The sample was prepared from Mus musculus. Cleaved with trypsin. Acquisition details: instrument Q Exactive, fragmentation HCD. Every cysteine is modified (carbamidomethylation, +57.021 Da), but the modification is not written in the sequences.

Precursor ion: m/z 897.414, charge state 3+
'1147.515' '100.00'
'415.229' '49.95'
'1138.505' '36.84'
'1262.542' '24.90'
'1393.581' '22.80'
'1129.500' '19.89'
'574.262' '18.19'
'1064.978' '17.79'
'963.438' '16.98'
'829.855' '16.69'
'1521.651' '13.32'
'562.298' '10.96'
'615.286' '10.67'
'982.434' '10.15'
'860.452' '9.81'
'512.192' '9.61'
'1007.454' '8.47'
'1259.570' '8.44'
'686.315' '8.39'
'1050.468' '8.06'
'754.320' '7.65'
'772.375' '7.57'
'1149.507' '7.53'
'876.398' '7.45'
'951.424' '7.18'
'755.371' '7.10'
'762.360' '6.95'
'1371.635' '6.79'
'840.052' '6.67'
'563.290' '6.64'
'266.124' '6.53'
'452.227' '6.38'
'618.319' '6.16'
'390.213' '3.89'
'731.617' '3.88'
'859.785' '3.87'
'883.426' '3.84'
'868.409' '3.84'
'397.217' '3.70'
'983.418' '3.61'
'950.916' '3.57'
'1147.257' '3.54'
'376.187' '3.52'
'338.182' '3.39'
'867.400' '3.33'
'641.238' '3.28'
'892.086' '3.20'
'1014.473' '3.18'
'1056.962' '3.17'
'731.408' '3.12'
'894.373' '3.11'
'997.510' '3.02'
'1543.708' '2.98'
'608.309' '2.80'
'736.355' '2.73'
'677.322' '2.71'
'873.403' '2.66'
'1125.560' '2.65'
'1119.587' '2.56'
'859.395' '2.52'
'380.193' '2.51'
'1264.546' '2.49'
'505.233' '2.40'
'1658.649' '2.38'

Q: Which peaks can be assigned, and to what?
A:
| m/z | ion |
|---|---|
| 338.182 | y2 +YR |
| 452.227 | y3 +N |
| 615.286 | y4 +Y |
| 762.360 | y5 +F |
| 876.398 | y6 +N |
| 963.438 | y7 +S |
| 1050.468 | y8 +S |
| 1147.515 | y9 +P |
| 574.262 | y9(2+) |
| 1262.542 | y10 +D |
| 1393.581 | y11 +M |
| 1521.651 | y12 +Q |
| 829.855 | y13(2+) +H |
| 894.373 | y14(2+) +E |
| 950.916 | y15(2+) +L |
| 1007.454 | y16(2+) +I |
| 1064.978 | y17(2+) +D |
| 1138.505 | y18(2+) +F |
| 1259.570 | y19(2+) +K[+114.0429] |
| 840.052 | y19(3+) |
| 415.229 | b3 +TAK[+114.0429] |
| 562.298 | b4 +F |
| 677.322 | b5 +D |
| 1543.708 | b12 |
| 772.375 | b12(2+) |
| 1129.500 | y9-18 |
| 397.217 | b3-18 |
| 266.124 | int(HQ) |
| 376.187 | int(FDI) |
| 380.193 | int(LEH) |
| 390.213 | int(K[+114.0429]F) |
| 512.192 | int(HQMD) |
| 951.424 | y15(2+)+i |

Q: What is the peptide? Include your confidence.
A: TAK[+114.0429]FDILEHQMDPSSNFYNYR
Probability correct: 0.99